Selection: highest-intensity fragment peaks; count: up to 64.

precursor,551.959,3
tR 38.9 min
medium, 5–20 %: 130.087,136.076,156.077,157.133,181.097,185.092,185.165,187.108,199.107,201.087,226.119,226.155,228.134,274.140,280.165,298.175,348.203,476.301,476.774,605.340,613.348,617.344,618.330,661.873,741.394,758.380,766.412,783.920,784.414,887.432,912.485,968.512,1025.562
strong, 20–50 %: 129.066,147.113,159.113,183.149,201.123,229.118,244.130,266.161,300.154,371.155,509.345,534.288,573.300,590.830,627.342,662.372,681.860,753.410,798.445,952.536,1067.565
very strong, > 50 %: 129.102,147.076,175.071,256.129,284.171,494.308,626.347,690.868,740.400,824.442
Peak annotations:
ion	m/z
y1-H2O	129.102
y1-NH3	130.087
a2	147.076
y1	147.113
int(SV-CO)	159.113
b2	175.071
int(SV)	187.108
int(EA)	201.087
int(VE-CO)	201.123
int(QP)	226.119
int(VE)	229.118
int(DK)	244.130
b3-H2O	256.129
y2-H2O	266.161
b3	274.140
y2	284.171
int(VEA)	300.154
int(PIH)	348.203
y4-H2O	476.301
y8++	476.774
y4	494.308
y9++	534.288
y10++	590.830
y5-NH3	605.340
y11-H2O++	617.344
y11++	626.347
y12-H2O++	681.860
y12++	690.868
y13++	740.400
y6	753.410
y14++	783.920
y7	824.442
y8	952.536
y9	1067.565
Sequence: SSVEAIDKAMQPIHK [very high, 99%]
Modifications: none
Intensity explained: 74%
Backbone bonds with an ion: 12 of 14
Protein: Apolipophorins (100120378, A0A7M7G5E8)
Protein positions: 291-305
Organism: Nasonia vitripennis
Precursor neutral mass: 1652.855 Da
Residues whose order the peaks leave open: M10-Q11, P12-I13

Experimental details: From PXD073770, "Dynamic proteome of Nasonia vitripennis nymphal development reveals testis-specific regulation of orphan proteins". The sample was taken from Nasonia vitripennis. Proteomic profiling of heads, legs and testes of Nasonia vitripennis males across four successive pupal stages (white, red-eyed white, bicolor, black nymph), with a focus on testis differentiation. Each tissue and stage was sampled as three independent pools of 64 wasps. Protein digestion was performed with trypsin. Recorded on Q Exactive HF.